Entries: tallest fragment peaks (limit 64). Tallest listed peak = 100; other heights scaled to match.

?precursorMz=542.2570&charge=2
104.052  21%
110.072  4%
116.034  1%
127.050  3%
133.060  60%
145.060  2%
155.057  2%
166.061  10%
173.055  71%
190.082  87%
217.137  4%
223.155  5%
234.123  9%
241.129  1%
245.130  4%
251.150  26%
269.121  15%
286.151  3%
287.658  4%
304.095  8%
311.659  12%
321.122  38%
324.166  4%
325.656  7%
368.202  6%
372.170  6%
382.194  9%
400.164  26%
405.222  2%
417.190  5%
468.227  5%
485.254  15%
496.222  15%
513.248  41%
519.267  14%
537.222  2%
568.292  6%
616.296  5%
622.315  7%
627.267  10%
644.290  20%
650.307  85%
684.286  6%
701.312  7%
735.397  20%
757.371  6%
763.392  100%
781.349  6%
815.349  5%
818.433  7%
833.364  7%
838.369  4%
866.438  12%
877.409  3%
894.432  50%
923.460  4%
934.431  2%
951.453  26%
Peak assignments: 133.06 (y1 +N), 190.08 (y2 +G), 321.12 (y3 +M), 833.36 (y8), 251.15 (b2 +IH), 405.22 (b4 +PG), 519.27 (b5 +N), 650.31 (b6 +M), 325.66 (b6++), 763.39 (b7 +L), 382.19 (b7++), 894.43 (b8 +M), 951.45 (b9 +G), 116.03 (y1-NH3), 173.06 (y2-NH3), 304.10 (y3-NH3), 877.41 (b8-NH3), 934.43 (b9-NH3), 223.16 (a2), 622.32 (a6), 735.40 (a7), 866.44 (a8), 923.46 (a9), 217.14 (int. ML-CO), 245.13 (int. ML), 269.12 (int. PGN), 400.16 (int. PGNM), 513.25 (int. PGNML), 644.29 (int. PGNMLM), 104.05 (Imm-M), 110.07 (Imm-H)
Best match: IHPGNMLMGN (confidence 99%)
Calculated mass: 1082.5001 Da
Precursor error: -0.6 ppm
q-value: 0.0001
Observed mass: 1082.499 Da

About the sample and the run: The sample was obtained from Paramecium triaurelia. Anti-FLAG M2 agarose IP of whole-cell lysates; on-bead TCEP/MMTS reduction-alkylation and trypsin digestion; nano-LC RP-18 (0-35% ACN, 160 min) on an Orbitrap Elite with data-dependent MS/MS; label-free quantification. Experimental condition: strain: 51; material: whole cells; time: about 1.5 h before onset of autogamy; extract: anti-FLAG immunoprecipitation. The peptides result from digestion with trypsin. Recorded on LTQ Orbitrap Elite.